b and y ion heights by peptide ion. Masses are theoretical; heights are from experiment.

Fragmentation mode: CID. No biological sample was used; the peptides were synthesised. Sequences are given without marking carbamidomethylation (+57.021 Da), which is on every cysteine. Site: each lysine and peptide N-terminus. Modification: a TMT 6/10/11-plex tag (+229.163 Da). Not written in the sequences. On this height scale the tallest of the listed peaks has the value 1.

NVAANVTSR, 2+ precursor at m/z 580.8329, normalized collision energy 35
175.12 / 0.14 [y1], 262.15 / 0.06 [y2], 344.21 / 0.72 [b1], 359.70 / 0.03 [y7++], 363.20 / 0.07 [y3], 409.23 / 0.01 [y8++], 443.28 / 0.54 [b2], 462.27 / 0.08 [y4],
514.32 / 0.56 [b3], 576.31 / 0.03 [y5], 585.36 / 0.15 [b4], 647.35 / 0.29 [y6], 699.40 / 0.76 [b5], 718.38 / 1.00 [y7], 798.47 / 0.66 [b6], 817.45 / 0.63 [y8],
899.51 / 0.39 [b7], 986.55 / 0.24 [b8]

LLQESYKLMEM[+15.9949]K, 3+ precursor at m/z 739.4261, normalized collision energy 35
343.25 / 0.27 [b1], 376.28 / 0.16 [y1], 456.34 / 0.19 [b2], 523.31 / 0.14 [y2], 584.40 / 0.16 [b3], 627.37 / 0.10 [y6++], 652.35 / 0.14 [y3], 660.90 / 0.82 [b7++],
708.90 / 0.06 [y7++], 713.44 / 0.31 [b4], 717.44 / 0.98 [b8++], 752.42 / 0.32 [y8++], 782.96 / 0.41 [b9++], 783.39 / 0.52 [y4], 800.47 / 0.10 [b5], 816.94 / 0.09 [y9++],
847.48 / 1.00 [b10++], 880.97 / 0.16 [y10++], 896.48 / 0.16 [y5], 921.00 / 0.10 [b11++], 937.51 / 0.33 [y11++], 963.53 / 0.15 [b6], 1320.79 / 0.04 [b7], 1693.96 / 0.01 [b10]

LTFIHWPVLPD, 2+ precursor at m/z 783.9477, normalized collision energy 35
231.10 / 0.02 [y2], 343.25 / 0.04 [b1], 344.18 / 0.04 [y3], 432.22 / 0.02 [y7++], 443.25 / 0.05 [y4], 444.30 / 0.86 [b2], 488.77 / 0.02 [y8++], 514.30 / 0.08 [b6++],
540.30 / 0.04 [y5], 562.83 / 0.15 [b7++], 591.37 / 0.27 [b3], 612.36 / 0.05 [b8++], 668.90 / 0.47 [b9++], 704.45 / 0.33 [b4], 717.43 / 0.81 [b10++], 726.38 / 0.35 [y6],
841.51 / 0.03 [b5], 863.44 / 0.31 [y7], 976.53 / 0.28 [y8], 1027.59 / 0.02 [b6], 1123.59 / 1.00 [y9], 1124.65 / 0.43 [b7], 1223.71 / 0.05 [b8], 1224.64 / 0.03 [y10],
1336.80 / 0.07 [b9]

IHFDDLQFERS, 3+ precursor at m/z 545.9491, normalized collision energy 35
240.66 / 0.03 [b2++], 262.15 / 0.05 [y2], 314.19 / 0.05 [b3++], 333.66 / 0.02 [y5++], 343.25 / 0.06 [b1], 371.71 / 0.36 [b4++], 391.19 / 0.08 [y3], 429.22 / 1.00 [b5++],
447.72 / 0.02 [y7++], 480.31 / 0.30 [b2], 485.76 / 0.27 [b6++], 505.23 / 0.06 [y8++], 538.26 / 0.33 [y4], 549.79 / 0.03 [b7++], 578.77 / 0.05 [y9++], 623.33 / 0.05 [b8++],
627.38 / 0.03 [b3], 666.32 / 0.38 [y5], 687.85 / 0.05 [b9++], 742.41 / 0.06 [b4], 779.40 / 0.09 [y6], 857.44 / 0.08 [b5], 894.43 / 0.11 [y7], 970.52 / 0.05 [b6],
1009.46 / 0.05 [y8]

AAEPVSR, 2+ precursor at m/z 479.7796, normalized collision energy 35
175.12 / 0.13 [y1], 262.15 / 0.04 [y2], 294.16 / 0.01 [y5++], 301.21 / 0.10 [b1], 329.68 / 0.02 [y6++], 372.24 / 0.13 [b2], 458.27 / 1.00 [y4], 501.29 / 0.82 [b3],
587.31 / 0.04 [y5], 598.34 / 0.07 [b4], 658.35 / 0.10 [y6], 697.41 / 0.30 [b5], 784.44 / 0.16 [b6]

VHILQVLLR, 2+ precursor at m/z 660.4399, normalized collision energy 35
250.68 / 0.02 [y4++], 288.20 / 0.02 [y2], 329.24 / 0.37 [b1], 346.74 / 0.05 [b4++], 401.29 / 0.04 [y3], 410.77 / 0.44 [b5++], 460.30 / 0.37 [b6++], 466.30 / 0.36 [b2],
496.32 / 0.16 [y8++], 500.36 / 0.06 [y4], 516.84 / 0.09 [b7++], 573.38 / 0.03 [b8++], 579.38 / 0.24 [b3], 628.41 / 0.37 [y5], 692.47 / 0.20 [b4], 741.50 / 0.46 [y6],
820.52 / 0.18 [b5], 854.58 / 0.40 [y7], 919.59 / 0.15 [b6], 991.64 / 1.00 [y8], 1032.68 / 0.15 [b7], 1145.76 / 0.15 [b8]

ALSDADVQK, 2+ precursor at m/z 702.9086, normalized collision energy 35
301.21 / 0.20 [b1], 359.72 / 0.01 [y4++], 376.28 / 0.23 [y1], 414.29 / 0.18 [b2], 501.32 / 0.11 [b3], 504.33 / 0.20 [y2], 603.40 / 1.00 [y3], 616.35 / 0.86 [b4],
687.39 / 0.14 [b5], 718.43 / 0.10 [y4], 789.47 / 0.72 [y5], 802.41 / 0.99 [b6], 901.48 / 0.17 [b7], 904.49 / 0.13 [y6], 991.53 / 0.32 [y7], 1029.54 / 0.19 [b8],
1104.61 / 0.24 [y8]